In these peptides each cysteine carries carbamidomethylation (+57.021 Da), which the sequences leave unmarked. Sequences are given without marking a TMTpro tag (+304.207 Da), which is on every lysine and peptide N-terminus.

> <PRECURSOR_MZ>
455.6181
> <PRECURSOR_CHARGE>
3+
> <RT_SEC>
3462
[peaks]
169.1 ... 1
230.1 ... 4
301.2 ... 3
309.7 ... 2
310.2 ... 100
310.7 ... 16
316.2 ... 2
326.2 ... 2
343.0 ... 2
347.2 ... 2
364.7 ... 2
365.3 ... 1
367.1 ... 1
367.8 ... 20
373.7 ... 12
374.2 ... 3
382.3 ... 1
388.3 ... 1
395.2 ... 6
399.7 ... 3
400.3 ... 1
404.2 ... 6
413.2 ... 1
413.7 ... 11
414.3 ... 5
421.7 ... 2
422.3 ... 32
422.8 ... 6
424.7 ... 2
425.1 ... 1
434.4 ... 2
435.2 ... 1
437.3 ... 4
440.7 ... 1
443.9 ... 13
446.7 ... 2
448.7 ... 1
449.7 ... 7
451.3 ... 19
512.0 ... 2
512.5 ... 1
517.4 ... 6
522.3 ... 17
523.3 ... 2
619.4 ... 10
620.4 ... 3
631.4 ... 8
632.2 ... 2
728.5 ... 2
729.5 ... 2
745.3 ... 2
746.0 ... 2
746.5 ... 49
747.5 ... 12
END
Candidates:
  VLNDPAK	0.99
Molecular formula: C49[13C]14H107N11[15N]4O17 | Monoisotopic mass: 1363.8320 Da | Matched intensity: 74% | Species: Streptomyces formicae | Observed mass: 1363.832 Da
Interpreted peaks:
y1: 451.3
y2: 522.3
y3: 619.4
y3^2: 310.2
y4^2: 367.8
y5^2: 424.7
b1: 404.2
b2: 517.4
b3: 631.4
b4: 746.5
b4^2: 373.7
b5^2: 422.3
y1-17: 434.4
b5-18^2 or b5-17^2: 413.7
y2 M+1: 523.3
y3 M+1: 620.4
b3 M+1: 632.2
b4 M+1: 747.5

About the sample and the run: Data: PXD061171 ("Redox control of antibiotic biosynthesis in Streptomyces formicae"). This one is from Streptomyces formicae. Experimental condition: material: whole-cell biomass; medium: SFM agar; time: 5 days growth. The proteins had been digested by trypsin. MS/MS on Orbitrap Eclipse, fragmentation by CID. Expect fragment mass errors of up to 0.5 m/z.